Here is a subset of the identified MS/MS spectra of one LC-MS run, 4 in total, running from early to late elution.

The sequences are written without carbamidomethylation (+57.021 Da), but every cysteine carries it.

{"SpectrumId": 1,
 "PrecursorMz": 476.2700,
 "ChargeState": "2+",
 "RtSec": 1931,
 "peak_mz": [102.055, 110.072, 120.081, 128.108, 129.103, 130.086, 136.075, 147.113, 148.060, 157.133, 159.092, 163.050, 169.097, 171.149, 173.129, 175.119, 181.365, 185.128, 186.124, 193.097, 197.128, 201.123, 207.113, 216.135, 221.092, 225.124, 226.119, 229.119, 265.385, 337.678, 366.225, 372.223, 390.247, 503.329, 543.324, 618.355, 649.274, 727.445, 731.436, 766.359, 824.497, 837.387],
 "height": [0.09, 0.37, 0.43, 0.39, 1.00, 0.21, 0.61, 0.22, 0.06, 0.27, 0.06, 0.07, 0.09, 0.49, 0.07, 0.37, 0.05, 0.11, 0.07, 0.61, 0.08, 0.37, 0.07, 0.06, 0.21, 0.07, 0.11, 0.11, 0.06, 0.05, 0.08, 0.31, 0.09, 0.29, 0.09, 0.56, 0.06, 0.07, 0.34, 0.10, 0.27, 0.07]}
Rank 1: GYIDLSKR
Confidence in the match: good, 90%
Modified residues: none | Precursor error: +7.3 ppm
Peak identities:
136.075  immonium Y
175.119  y1
193.097  a2
221.092  b2
366.225  y6++
390.247  y3
503.329  y4
618.355  y5
731.436  y6

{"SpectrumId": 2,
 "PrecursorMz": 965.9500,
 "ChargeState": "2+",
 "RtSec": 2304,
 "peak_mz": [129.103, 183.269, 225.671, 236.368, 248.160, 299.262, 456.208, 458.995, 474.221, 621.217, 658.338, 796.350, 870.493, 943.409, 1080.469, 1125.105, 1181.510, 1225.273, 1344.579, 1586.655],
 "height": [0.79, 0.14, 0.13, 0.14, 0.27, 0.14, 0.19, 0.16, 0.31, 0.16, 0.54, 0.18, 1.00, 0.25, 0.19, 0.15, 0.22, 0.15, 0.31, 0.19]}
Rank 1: DTKEIYTHFTCATDTK
Confidence in the match: good, 90%
Modified residues: only the fixed ones | Precursor error: +3.9 ppm
Peak identities:
129.103  y1-H2O
248.160  y2
456.208  b4-H2O
474.221  b4
796.350  y7
943.409  y8
1080.469  y9
1181.510  y10
1344.579  y11

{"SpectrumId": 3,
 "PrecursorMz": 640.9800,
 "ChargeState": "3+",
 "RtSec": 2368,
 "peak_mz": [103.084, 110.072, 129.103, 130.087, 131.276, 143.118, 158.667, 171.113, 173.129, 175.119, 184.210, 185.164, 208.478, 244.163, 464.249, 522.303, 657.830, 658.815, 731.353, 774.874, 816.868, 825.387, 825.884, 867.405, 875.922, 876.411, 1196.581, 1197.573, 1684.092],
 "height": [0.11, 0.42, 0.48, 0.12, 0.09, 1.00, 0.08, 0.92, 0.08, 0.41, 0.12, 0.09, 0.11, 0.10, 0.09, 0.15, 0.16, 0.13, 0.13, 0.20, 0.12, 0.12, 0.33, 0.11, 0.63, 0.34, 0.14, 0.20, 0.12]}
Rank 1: AVSDSFGPGEWDDRKVR
Confidence in the match: good, 90%
Modified residues: none | Precursor error: +2.9 ppm
Peak identities:
143.118  a2
171.113  b2
175.119  y1
657.830  y11++
731.353  y12++
774.874  y13++
867.405  y15-NH3++
875.922  y15++

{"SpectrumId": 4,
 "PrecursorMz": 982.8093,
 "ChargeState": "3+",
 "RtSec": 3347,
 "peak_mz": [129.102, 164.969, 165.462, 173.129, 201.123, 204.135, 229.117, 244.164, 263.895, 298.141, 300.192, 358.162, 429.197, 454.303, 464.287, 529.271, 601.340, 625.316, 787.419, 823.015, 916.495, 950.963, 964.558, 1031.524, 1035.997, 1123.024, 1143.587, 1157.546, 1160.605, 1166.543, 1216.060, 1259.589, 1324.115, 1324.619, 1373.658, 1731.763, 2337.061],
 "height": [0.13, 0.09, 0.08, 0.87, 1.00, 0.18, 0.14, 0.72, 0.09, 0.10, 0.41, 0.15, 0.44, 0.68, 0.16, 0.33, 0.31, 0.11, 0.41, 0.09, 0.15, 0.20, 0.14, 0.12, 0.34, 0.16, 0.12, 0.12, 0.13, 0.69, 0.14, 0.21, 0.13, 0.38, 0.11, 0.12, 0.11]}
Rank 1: SLVESVSSSPNKESNEEEQVWHFLGK
Confidence in the match: firm, 99%
Modified residues: none | Precursor error: +0.6 ppm
Peak identities:
129.102  y1-H2O
173.129  a2
201.123  b2
204.135  y2
229.117  VE internal
300.192  b3
464.287  y4
601.340  y5
787.419  y6
1035.997  y17++
1123.024  y19++
1143.587  y9
1157.546  y20-H2O++
1166.543  y20++
1216.060  y21++
1259.589  y22++
1324.115  y23++
1324.619  y23++ isotope
1373.658  y24++
1731.763  y14

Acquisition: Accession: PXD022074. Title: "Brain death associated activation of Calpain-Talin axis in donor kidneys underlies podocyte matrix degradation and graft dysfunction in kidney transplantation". Biological source: Homo sapiens. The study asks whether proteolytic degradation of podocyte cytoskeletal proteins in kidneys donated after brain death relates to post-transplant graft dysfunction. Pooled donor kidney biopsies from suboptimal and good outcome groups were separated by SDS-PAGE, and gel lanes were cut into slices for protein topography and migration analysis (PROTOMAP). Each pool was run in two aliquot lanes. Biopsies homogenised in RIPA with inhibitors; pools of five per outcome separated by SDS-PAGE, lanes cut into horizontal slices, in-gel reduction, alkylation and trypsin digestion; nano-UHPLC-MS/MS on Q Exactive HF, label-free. The sample: run type: fraction series; material: kidney cortex biopsy, pooled; fraction: gel slice 16. Digested with trypsin. The data come from Q Exactive HF.